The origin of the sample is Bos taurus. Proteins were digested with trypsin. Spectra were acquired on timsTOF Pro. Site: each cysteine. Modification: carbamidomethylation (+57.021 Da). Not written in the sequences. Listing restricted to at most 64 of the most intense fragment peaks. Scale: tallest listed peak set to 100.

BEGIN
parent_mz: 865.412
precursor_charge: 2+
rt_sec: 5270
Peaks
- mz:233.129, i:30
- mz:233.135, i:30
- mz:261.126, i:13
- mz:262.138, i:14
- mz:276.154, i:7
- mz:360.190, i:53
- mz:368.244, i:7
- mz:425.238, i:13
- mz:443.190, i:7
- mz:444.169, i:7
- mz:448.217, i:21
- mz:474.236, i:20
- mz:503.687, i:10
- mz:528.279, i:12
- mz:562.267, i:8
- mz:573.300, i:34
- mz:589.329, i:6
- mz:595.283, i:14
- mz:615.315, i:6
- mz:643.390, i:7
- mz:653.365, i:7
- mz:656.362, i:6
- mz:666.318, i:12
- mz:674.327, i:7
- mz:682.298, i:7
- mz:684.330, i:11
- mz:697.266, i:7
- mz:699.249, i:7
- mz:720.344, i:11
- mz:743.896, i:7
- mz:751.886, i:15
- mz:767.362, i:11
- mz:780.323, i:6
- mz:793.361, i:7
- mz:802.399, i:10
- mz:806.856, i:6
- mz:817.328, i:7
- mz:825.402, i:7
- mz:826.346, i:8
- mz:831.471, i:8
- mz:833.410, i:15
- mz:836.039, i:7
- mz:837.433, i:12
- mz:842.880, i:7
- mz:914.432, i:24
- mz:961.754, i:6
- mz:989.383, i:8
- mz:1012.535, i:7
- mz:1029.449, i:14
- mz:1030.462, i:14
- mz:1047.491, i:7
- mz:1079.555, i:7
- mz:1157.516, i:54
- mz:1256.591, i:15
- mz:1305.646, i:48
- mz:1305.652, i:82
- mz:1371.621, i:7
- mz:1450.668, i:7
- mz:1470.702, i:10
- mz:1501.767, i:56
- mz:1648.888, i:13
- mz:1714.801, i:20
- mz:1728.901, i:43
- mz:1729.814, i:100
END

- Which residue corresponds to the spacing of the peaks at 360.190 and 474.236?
  Taking the difference yields 114.046, in agreement with asparagine (N), residue mass 114.043.

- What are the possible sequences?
  M(ox)IVNVQDFTAFWDK, 0.99

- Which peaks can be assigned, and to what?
  262.14 [y2+] | 448.22 [y3+] | 595.28 [y4+] | 666.32 [y5+] | 767.36 [y6+] | 914.43 [y7+] | 1029.45 [y8+] | 1157.52 [y9+] | 1256.59 [y10+] | 261.13 [b2+] | 360.19 [b3+] | 474.24 [b4+] | 573.30 [b5+] | 684.33 [b6-NH3+] | 1047.49 [b9-NH3+] | 1450.67 [b12-H2O+] | 233.14 [a2+] | 833.41 [prec-CH4SO++] | 1729.81 [prec+]
Likely interfering peptide: DIPVPEELVFTVDEK, charge 2, m/z 865.44; its peaks: 276.15 [y2+] | 425.24 [b4+] | 837.43 [y7+] | 1079.56 [y9+] | 1305.65 [y11+] | 1501.77 [y13+]